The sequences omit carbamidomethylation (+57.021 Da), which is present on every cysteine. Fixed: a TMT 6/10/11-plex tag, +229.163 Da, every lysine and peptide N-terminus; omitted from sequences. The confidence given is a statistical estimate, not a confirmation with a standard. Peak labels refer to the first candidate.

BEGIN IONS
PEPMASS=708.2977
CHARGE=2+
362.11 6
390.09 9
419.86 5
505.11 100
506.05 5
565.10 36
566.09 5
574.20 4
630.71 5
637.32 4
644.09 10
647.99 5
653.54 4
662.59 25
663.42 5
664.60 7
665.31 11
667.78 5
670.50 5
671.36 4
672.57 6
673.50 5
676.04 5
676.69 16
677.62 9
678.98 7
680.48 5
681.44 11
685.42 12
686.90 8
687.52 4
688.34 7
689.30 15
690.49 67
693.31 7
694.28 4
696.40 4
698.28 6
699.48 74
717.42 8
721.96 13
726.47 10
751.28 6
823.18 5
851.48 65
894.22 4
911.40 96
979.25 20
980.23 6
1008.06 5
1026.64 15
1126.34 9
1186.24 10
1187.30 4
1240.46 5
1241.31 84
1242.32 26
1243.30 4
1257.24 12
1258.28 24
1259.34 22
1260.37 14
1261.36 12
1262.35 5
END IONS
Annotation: y4 = 565.10, y6 +GE = 751.28, y7 +C = 911.40, b1 +C = 390.09, b2 +D = 505.11, b3 +C = 665.31, b4 +G = 721.96, b5 +E = 851.48, b6 +Q = 979.25, b7 +F = 1126.34, b8 +D = 1241.31, y7-17 = 894.22, a1 = 362.11, a3 = 637.32, a5 = 823.18, p-18(2+) = 699.48, b2 M+1 = 506.05, y4 M+1 = 566.09, b6 M+1 = 980.23, b8 M+1 = 1242.32
Best hit: CDCGEQFDR
Chance of being right: 99%
Mods: only the fixed ones
Monoisotopic mass: 1414.5808 Da
Intensity explained: 57%
Source protein: GTP cyclohydrolase-2 (RIB1, P38066)
Species: Saccharomyces cerevisiae
Observed mass: 1414.581 Da
Residues whose order the peaks leave open: none

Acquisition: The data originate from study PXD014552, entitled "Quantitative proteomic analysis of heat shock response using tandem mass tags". Sample from Saccharomyces cerevisiae. Recorded for this sample: run type: fraction series; method: TMT 2-plex, multinotch SPS-MS3, Orbitrap Fusion; fraction: fraction 5. Fragment masses are of low resolution, good to about 0.5 m/z.